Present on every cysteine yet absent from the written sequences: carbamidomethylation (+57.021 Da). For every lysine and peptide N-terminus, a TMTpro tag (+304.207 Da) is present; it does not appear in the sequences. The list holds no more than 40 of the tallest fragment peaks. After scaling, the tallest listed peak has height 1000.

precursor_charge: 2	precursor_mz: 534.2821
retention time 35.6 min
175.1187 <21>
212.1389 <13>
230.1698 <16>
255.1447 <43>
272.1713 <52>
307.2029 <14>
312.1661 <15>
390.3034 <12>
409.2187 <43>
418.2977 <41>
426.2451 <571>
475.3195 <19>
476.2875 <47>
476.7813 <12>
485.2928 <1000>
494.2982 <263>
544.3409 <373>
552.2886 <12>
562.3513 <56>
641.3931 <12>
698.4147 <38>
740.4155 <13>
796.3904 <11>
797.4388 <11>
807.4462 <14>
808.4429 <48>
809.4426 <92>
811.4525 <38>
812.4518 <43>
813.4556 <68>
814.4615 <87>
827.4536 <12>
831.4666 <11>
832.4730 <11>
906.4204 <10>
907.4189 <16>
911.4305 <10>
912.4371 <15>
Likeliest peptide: LGS[Phospho]PGPR (prob. 99%)
Chemical formula: C37[13C]7H76N11[15N]2O15P
Precursor mass error: -0.0 ppm
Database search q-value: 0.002
Source protein: Oxysterol-binding protein-related protein 5 (OSBPL5, Q9H0X9)
Protein positions: 745-751
Species: Homo sapiens
Neutral mass: 1066.550 Da
Order taken from the database: P4-G5
What each peak is:
175.1187 <21> (y(1))
212.1389 <13> (unassigned)
230.1698 <16> (unassigned)
255.1447 <43> (y(2)-NH3)
272.1713 <52> (y(2))
307.2029 <14> (unassigned)
312.1661 <15> (y(3)-NH3)
390.3034 <12> (a(1))
409.2187 <43> (y(4)-NH3)
418.2977 <41> (b(1))
426.2451 <571> (y(4))
475.3195 <19> (b(2))
476.2875 <47> (unassigned)
476.7813 <12> (unassigned)
485.2928 <1000> (parent-H3PO4(2+))
494.2982 <263> (unassigned)
544.3409 <373> (b(3)-H3PO4)
552.2886 <12> (y(6)-H3PO4)
562.3513 <56> (unassigned)
641.3931 <12> (b(4)-H3PO4)
698.4147 <38> (b(5)-H3PO4)
740.4155 <13> (unassigned)
796.3904 <11> (b(5))
797.4388 <11> (unassigned)
807.4462 <14> (unassigned)
808.4429 <48> (unassigned)
809.4426 <92> (unassigned)
811.4525 <38> (unassigned)
812.4518 <43> (unassigned)
813.4556 <68> (unassigned)
814.4615 <87> (unassigned)
827.4536 <12> (unassigned)
831.4666 <11> (unassigned)
832.4730 <11> (unassigned)
906.4204 <10> (unassigned)
907.4189 <16> (unassigned)
911.4305 <10> (unassigned)
912.4371 <15> (unassigned)

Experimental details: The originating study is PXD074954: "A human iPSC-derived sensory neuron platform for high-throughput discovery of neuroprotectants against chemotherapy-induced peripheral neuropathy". The biological source of the sample is Homo sapiens. The proteins had been digested by trypsin. Fragmentation: HCD; instrument: Orbitrap Ascend.